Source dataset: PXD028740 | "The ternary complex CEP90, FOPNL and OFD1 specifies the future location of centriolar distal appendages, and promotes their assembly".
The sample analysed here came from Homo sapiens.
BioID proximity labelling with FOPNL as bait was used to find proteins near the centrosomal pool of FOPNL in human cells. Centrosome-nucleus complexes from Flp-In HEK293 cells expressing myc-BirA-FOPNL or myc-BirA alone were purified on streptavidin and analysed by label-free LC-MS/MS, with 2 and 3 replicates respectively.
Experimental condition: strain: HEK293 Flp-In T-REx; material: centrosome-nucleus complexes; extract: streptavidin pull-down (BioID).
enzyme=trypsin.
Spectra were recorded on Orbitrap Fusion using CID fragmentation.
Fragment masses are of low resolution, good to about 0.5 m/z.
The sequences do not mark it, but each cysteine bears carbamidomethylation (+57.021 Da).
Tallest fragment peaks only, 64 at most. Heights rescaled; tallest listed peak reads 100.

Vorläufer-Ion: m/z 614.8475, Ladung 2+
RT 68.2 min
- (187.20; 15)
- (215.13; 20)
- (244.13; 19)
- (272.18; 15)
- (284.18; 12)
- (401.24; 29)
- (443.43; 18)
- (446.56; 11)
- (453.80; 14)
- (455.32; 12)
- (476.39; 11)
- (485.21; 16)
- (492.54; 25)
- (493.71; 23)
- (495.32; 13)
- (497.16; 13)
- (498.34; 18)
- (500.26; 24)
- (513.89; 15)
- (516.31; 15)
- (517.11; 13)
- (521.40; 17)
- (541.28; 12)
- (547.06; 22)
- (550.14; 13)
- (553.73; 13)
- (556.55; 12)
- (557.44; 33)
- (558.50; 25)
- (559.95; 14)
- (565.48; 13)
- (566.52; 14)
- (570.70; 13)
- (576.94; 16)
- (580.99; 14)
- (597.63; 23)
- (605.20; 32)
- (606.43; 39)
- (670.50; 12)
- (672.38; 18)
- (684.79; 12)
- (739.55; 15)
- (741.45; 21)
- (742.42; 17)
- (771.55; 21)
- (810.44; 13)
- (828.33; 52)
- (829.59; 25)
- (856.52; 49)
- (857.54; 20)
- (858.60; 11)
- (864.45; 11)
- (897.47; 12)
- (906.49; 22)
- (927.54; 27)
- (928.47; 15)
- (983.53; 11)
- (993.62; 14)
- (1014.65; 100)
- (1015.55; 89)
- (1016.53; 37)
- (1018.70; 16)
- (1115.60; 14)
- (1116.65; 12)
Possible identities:
1) LTSADALRPSVV, 0.99
Modified residues: none
Formula: C53H93N15O18
Calculated monoisotopic mass: 1227.6823 Da
Mass error: -1.5 ppm
Backbone bonds with an ion: 8 of 11
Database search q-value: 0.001
Organism: Homo sapiens
Peak assignments:
- (187.20; 15) <a2+>
- (215.13; 20) <b2+>
- (244.13; 19) <?>
- (272.18; 15) <?>
- (284.18; 12) <b3-H2O+>
- (401.24; 29) <y4+>
- (443.43; 18) <?>
- (446.56; 11) <?>
- (453.80; 14) <?>
- (455.32; 12) <?>
- (476.39; 11) <?>
- (485.21; 16) <?>
- (492.54; 25) <?>
- (493.71; 23) <?>
- (495.32; 13) <?>
- (497.16; 13) <?>
- (498.34; 18) <?>
- (500.26; 24) <?>
- (513.89; 15) <?>
- (516.31; 15) <?>
- (517.11; 13) <?>
- (521.40; 17) <?>
- (541.28; 12) <b6-H2O+>
- (547.06; 22) <?>
- (550.14; 13) <?>
- (553.73; 13) <?>
- (556.55; 12) <?>
- (557.44; 33) <y5+>
- (558.50; 25) <?>
- (559.95; 14) <?>
- (565.48; 13) <?>
- (566.52; 14) <?>
- (570.70; 13) <?>
- (576.94; 16) <?>
- (580.99; 14) <?>
- (597.63; 23) <?>
- (605.20; 32) <?>
- (606.43; 39) <?>
- (670.50; 12) <y6+>
- (672.38; 18) <b7+>
- (684.79; 12) <?>
- (739.55; 15) <?>
- (741.45; 21) <y7+>
- (742.42; 17) <?>
- (771.55; 21) <?>
- (810.44; 13) <b8-H2O+>
- (828.33; 52) <b8+>
- (829.59; 25) <?>
- (856.52; 49) <y8+>
- (857.54; 20) <y8+ 13C>
- (858.60; 11) <?>
- (864.45; 11) <?>
- (897.47; 12) <?>
- (906.49; 22) <?>
- (927.54; 27) <y9+>
- (928.47; 15) <y9+ 13C>
- (983.53; 11) <?>
- (993.62; 14) <?>
- (1014.65; 100) <y10+>
- (1015.55; 89) <?>
- (1016.53; 37) <?>
- (1018.70; 16) <?>
- (1115.60; 14) <y11+>
- (1116.65; 12) <y11+ 13C>